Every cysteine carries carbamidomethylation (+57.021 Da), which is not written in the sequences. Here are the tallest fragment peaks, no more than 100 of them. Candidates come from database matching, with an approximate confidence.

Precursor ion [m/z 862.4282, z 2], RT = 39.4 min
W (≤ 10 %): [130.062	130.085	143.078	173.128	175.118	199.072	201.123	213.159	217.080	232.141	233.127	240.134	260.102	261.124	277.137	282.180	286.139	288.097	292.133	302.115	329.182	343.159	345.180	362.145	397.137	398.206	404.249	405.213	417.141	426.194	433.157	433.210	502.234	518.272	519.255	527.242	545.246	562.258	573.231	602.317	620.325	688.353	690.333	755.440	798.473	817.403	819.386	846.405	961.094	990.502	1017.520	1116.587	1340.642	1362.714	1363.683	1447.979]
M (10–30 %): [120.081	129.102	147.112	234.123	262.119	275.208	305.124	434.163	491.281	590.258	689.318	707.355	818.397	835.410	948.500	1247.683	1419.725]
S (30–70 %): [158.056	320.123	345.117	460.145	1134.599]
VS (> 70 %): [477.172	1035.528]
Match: [Carbamyl]-NFGDLVSIQSESEKK, firm
Monoisotopic mass: 1722.8424 Da
Bond coverage: 14 of 14
Protein match: Macrophage mannose receptor 1 (MRC1, P22897)
Observed mass: 1722.842 Da
Peak identities:
120.08,imm(F)
129.10,y1-H2O
130.06,a1
130.09,y1-NH3
147.11,y1
158.06,b1
173.13,internal SI-CO
199.07,internal SE-H2O
201.12,internal SI
213.16,internal LV
217.08,internal SE
275.21,y2
286.14,internal GDL
288.10,b2-NH3
305.12,b2
320.12,internal FGD
329.18,internal SIQ
345.12,b3-NH3
362.15,b3
404.25,y3
433.16,internal SESE
433.21,internal FGDL
460.15,b4-NH3
477.17,b4
491.28,y4
518.27,y9²⁺
562.26,a5
573.23,b5-NH3
590.26,b5
602.32,y5-H2O
620.33,y5
689.32,b6
690.33,y6-NH3
707.36,y6
817.40,y7-H2O
835.41,y7
948.50,y8
1035.53,y9
1116.59,y10-H2O
1134.60,y10
1247.68,y11
1362.71,y12
1419.73,y13

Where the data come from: The origin of the sample is Homo sapiens. Protein digestion was performed with trypsin. Method used for fragmentation: HCD.